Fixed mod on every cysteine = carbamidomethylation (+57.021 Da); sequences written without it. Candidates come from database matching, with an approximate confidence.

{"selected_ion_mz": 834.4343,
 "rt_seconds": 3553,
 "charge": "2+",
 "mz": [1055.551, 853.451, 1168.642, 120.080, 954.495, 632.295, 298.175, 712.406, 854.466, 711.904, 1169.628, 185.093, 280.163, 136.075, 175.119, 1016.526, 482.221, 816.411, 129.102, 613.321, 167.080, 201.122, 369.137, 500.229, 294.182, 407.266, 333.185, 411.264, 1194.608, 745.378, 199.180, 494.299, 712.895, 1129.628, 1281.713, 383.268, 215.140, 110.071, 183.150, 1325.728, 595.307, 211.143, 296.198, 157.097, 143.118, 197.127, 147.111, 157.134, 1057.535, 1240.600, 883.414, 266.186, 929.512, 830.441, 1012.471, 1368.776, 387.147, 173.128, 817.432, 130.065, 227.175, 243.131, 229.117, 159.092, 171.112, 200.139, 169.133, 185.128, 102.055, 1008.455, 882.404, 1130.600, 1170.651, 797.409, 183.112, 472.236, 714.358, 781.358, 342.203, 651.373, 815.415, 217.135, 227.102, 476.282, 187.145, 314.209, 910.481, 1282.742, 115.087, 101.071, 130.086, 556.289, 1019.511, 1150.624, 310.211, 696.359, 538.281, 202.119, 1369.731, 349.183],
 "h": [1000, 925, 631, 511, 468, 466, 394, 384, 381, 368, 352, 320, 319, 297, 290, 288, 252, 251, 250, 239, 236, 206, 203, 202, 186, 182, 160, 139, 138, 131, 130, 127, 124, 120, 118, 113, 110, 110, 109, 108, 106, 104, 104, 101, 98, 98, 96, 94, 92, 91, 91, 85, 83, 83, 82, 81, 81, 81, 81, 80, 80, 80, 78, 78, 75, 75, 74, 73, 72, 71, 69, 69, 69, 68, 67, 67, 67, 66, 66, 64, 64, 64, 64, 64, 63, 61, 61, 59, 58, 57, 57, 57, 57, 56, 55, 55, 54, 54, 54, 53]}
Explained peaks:
120.08	immonium F
175.12	y1
280.16	internal PSL-18
296.20	internal SLL-18
298.18	internal PSL
314.21	internal SLL
369.14	b4-18
387.15	b4
482.22	b5-18
500.23	b5
538.28	y4-18
556.29	y4
595.31	b6-18
613.32	b6
651.37	y5-18
696.36	b7-18
714.36	b7
797.41	b8-18
815.42	b8
853.45	y7
954.50	y8
1055.55	y9
1150.62	y10-18
1168.64	y10
1281.71	y11
1368.78	y12
First choice: SDPSLLTTPSLSFFR
Match probability: 99%
Mods: none
Matched intensity: 41%
Bonds covered: 8 of 14
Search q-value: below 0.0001
Protein: FAM10 family protein At4g22670 (At4g22670, Q93YR3)
Organism: Arabidopsis thaliana
Order taken from the database: S1-P3, P9-L11, S12-F14

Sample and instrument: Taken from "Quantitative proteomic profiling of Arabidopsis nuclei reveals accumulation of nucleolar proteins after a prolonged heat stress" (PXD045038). In terms of species, the sample is from Arabidopsis thaliana. Conditions of this sample: strain: Col-0; material: seedling nuclei; time: 15-day-old seedlings; medium: MS medium with 1% sucrose; extract: nuclear protein extract. Digestion: trypsin. Run on Q Exactive Plus.